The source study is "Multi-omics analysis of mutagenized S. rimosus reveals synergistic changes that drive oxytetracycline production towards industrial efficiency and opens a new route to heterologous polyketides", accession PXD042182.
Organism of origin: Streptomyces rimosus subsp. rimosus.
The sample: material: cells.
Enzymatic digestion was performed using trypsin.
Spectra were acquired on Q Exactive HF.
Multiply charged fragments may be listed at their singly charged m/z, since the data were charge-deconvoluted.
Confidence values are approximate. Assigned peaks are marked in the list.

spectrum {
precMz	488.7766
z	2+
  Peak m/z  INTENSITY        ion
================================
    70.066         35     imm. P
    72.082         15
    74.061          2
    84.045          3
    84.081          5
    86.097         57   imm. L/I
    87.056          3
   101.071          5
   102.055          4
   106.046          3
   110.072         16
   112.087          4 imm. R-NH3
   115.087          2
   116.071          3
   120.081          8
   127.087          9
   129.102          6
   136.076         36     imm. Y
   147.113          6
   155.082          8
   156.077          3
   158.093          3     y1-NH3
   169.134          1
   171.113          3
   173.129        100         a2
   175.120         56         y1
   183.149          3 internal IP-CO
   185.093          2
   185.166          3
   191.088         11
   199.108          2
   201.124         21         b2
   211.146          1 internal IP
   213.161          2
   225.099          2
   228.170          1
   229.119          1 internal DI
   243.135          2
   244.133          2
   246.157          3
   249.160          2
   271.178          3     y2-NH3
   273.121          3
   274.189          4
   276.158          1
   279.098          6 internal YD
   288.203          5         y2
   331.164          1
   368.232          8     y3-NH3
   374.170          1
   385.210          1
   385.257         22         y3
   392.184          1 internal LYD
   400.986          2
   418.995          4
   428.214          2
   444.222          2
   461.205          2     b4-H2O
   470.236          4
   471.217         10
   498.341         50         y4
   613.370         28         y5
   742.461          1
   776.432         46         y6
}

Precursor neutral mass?
975.539 Da. Working: subtract the proton mass 1.00728 from the m/z, then multiply by 2.

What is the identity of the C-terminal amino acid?
R, arginine.

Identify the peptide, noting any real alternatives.
SLYDIPLR
Estimated confidence: 0.99

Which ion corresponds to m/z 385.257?
The signal at m/z 385.257 corresponds to y3, namely the last 3 residues (PLR), charge 1+.